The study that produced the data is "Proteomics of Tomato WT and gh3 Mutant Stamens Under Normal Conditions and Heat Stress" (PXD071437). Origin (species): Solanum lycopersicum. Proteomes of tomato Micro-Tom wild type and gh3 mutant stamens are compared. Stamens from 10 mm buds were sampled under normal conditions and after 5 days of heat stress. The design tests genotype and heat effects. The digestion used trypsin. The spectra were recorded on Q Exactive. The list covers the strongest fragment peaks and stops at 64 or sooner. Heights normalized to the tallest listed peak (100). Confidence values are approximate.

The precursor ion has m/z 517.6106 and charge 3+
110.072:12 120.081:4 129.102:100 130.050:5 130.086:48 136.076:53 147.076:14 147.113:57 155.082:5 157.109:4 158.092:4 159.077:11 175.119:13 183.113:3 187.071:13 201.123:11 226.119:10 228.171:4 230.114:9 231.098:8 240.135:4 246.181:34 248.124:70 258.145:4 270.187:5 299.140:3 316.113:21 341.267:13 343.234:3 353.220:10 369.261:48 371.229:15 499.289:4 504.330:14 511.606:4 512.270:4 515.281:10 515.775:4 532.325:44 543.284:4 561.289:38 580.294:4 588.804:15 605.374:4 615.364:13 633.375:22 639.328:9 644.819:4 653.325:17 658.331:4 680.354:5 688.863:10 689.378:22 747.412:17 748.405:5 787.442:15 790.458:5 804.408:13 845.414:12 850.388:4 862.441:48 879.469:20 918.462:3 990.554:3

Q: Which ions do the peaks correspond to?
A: 129.10 y1-H2O; 130.09 y1-NH3; 136.08 imm Y; 147.11 y1; 159.08 internal GE-CO; 187.07 internal GE; 228.17 y2-H2O; 246.18 y2; 316.11 internal GEE; 341.27 a3; 369.26 b3; 504.33 a4; 511.61 prec-H2O^3; 515.28 b9-H2O^2; 515.78 b9-NH3^2; 532.33 b4; 561.29 y5; 580.29 b10-NH3^2; 588.80 b10^2; 605.37 a5; 615.36 b5-H2O; 633.38 b5; 644.82 b11-NH3^2; 653.33 b11^2; 688.86 y12-H2O^2; 689.38 y6; 747.41 b6; 804.41 y7; 845.41 b7-NH3; 862.44 b7; 918.46 y8

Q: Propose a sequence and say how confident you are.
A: RLVYTNDKGEEVK, probability 99%